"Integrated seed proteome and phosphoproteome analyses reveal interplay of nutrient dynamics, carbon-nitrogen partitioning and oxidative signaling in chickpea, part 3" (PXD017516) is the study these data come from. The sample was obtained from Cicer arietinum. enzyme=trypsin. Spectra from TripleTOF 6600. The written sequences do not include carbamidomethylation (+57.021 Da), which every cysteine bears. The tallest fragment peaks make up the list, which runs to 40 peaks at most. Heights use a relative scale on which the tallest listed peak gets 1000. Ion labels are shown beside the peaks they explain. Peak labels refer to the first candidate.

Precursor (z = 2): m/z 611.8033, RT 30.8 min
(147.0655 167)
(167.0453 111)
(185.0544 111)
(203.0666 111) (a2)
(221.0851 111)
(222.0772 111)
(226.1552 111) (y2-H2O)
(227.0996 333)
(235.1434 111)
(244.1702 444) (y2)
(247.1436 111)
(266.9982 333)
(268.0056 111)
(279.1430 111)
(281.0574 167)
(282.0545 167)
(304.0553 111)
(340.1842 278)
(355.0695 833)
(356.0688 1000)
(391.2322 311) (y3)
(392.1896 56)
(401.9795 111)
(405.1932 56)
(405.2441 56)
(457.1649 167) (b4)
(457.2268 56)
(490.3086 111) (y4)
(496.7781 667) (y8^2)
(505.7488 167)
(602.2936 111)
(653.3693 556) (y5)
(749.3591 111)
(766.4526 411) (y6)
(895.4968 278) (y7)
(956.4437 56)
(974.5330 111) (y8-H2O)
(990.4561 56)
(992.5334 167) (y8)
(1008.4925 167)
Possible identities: {"DDPEIYVFPK": 0.99}
PTMs: none | Molecular formula: C58H83N11O18 | Monoisotopic mass: 1221.5918 Da | Precursor error: +0.2 ppm | Bond coverage: 7 of 9 | From protein: Calreticulin (LOC101511865, A0A1S2XXX7) | Protein's organism: Cicer arietinum